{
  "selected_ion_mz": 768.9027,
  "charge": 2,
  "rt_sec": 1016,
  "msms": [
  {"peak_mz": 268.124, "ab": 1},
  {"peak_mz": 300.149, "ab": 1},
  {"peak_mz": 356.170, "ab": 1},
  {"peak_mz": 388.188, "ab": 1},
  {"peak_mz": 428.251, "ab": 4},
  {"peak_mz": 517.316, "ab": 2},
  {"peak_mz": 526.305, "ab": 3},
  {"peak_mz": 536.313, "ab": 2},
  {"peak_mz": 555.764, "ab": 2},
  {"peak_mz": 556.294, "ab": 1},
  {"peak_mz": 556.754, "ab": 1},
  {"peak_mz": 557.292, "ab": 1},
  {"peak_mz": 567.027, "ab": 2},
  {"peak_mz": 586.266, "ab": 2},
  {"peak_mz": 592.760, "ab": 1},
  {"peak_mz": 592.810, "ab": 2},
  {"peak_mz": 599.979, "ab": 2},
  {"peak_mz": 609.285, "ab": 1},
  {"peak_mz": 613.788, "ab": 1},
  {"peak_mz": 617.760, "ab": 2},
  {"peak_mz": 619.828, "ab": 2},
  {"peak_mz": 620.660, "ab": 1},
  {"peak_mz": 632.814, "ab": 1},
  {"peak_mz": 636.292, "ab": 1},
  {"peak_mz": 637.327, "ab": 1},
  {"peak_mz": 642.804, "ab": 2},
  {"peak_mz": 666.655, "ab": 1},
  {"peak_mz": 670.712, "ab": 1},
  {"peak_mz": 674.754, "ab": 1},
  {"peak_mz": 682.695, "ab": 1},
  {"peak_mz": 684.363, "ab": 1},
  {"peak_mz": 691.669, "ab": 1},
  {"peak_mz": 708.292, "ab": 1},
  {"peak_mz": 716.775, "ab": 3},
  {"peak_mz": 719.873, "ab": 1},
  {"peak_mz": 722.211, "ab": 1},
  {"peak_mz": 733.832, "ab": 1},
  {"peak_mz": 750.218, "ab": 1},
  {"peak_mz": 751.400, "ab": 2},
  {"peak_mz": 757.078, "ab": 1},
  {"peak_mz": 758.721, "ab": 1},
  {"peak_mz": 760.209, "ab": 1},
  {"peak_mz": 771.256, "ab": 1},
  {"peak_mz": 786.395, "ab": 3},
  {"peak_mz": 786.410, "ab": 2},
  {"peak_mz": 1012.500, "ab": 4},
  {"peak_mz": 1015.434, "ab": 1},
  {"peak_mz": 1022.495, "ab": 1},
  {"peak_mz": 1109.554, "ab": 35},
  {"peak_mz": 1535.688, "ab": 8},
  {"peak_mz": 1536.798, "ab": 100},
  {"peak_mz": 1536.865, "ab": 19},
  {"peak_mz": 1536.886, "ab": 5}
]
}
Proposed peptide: VAEKPPEPGDTAVAR
ID confidence: 0.90
Runners-up: -
PTMs: none | Formula: C66H109N19O23 | Calculated mass: 1535.7944 Da | Share of listed intensity explained: 62% | Residues whose order the peaks leave open: V1-K4, P6-E7, P8-D10, T11-R15
Fragment ions:
- 428.25: b4
- 517.32: y5
- 637.33: b13-18^2
- 751.40: b7
- 786.41: y8
- 1012.50: y10
- 1109.55: y11
- 1536.80: precursor

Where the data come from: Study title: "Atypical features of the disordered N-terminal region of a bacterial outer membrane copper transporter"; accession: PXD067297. Biological source: Caulobacter vibrioides NA1000. Experimental condition: strain: NA1000; medium: PYE. Protein digestion was performed with trypsin. For these measurements the instrument was timsTOF Pro.